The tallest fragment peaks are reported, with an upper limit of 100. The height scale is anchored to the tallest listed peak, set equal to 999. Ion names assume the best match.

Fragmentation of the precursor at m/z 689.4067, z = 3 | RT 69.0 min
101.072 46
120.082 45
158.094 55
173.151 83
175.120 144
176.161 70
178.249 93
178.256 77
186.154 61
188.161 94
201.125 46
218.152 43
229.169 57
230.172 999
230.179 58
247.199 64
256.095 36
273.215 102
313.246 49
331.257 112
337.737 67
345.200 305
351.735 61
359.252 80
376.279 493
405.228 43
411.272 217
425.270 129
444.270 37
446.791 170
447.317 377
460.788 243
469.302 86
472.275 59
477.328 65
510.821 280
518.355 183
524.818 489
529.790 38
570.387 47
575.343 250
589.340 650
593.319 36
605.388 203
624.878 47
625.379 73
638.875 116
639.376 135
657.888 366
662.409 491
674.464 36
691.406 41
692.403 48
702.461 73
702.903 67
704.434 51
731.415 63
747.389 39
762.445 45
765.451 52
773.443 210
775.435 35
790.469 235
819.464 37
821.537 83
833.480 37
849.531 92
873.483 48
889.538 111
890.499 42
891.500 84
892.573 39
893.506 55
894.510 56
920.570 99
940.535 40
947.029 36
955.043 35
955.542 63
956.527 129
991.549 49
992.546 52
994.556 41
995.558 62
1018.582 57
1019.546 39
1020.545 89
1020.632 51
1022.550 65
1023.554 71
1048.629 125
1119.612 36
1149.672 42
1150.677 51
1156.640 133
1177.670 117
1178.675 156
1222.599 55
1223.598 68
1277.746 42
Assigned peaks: 376.279 -> y1; 447.317 -> y2; 518.355 -> y3; 605.388 -> y4; 662.409 -> y5; 790.469 -> y6; 889.538 -> y7; 1018.582 -> y8; 345.200 -> b1; 702.461 -> b2; 351.735 -> b2++; 849.531 -> b3; 425.270 -> b3++; 920.570 -> b4; 460.788 -> b4++; 1048.629 -> b5; 524.818 -> b5++; 1177.670 -> b6; 589.340 -> b6++; 638.875 -> b7++; 702.903 -> b8++; 731.415 -> b9++; 359.252 -> y1-NH3; 773.443 -> y6-NH3; 674.464 -> a2; 821.537 -> a3; 892.573 -> a4; 1020.632 -> a5; 1149.672 -> a6; 704.434 -> int(K[+229.1629]FAQ); 101.072 -> immonium Q; 120.082 -> immonium F; 230.172 -> tag ion; 639.376 -> b7++ isotope; 1150.677 -> a6 isotope; 1178.675 -> b6 isotope
Best match: [+229.1629]-DK[+229.1629]FAQEVQGSAAK[+229.1629]
ID confidence: 0.99
Competing matches: none close
Calculated mass: 2065.1776 Da | Bonds covered: 12 of 12 | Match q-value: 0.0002 | From protein: Band 7 protein (Dhaf_3314, B8G2I2) | Protein positions: 159-171 | Stretches of unproven order: none

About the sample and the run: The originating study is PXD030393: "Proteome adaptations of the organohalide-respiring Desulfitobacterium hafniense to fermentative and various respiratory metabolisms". Sample organism: Desulfitobacterium hafniense DCB-2. Conditions of this sample: strain: DCB-2; material: cells; extract: OFF-Gel peptide fraction; fraction: 07. Proteolysis: trypsin. The fragmentation method was HCD, and the measurements were made on Orbitrap Fusion Lumos.